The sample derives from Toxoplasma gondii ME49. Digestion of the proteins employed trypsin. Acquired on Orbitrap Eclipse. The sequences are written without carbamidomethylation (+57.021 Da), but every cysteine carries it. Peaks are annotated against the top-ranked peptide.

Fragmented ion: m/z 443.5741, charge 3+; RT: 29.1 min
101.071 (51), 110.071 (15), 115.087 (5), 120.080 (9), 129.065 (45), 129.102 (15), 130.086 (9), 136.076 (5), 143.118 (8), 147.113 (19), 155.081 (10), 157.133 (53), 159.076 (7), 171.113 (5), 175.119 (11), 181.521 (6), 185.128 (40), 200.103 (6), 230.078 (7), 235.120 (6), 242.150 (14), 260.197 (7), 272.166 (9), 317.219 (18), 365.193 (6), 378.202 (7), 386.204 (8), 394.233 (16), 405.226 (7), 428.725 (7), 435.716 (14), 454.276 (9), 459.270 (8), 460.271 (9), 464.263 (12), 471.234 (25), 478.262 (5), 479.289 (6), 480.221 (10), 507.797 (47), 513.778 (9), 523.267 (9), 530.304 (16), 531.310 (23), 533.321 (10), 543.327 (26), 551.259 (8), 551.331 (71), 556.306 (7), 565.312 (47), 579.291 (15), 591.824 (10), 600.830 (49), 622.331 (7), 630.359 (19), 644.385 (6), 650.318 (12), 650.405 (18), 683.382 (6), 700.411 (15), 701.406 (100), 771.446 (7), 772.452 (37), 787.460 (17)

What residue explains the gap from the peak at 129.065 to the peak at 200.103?
Subtraction gives 71.038, which matches the residue mass of alanine (A) (71.037).

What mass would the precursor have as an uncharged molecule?
(m/z − 1.00728) × 3 = 1327.700 Da.

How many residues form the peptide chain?
The peptide is 14 residues long.

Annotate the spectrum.
y1	147.113
y2	260.197
y3	317.219
y4	454.276
y5	551.331
y6	650.405
y7	787.460
y7 2+	394.233
y9 2+	479.289
y10 2+	507.797
y11 2+	565.312
y12 2+	600.830
b2	129.065
b3	200.103
y1-H2O	129.102
y1-NH3	130.086
y11-H2O 2+	556.306
y12-H2O 2+	591.824
a2	101.071
int(GL-CO)	143.118
int(GL)	171.113
int(DGG)	230.078
int(PH)	235.120
int(GGLH)	365.193
int(PHGI)	405.226
Imm-H	110.071

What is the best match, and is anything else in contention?
GAADGGLHVPHGIK
Chance of being right: 0.99

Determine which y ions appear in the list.
y1, y2, y3, y4, y5, y6, y7, y9, y10, y11 and y12.

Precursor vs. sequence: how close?
Theoretical m/z = 443.5738, thus error = +0.6 ppm.

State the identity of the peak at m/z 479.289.
m/z 479.289 = y9 2+; the last 9 residues (GLHVPHGIK), charge 2+.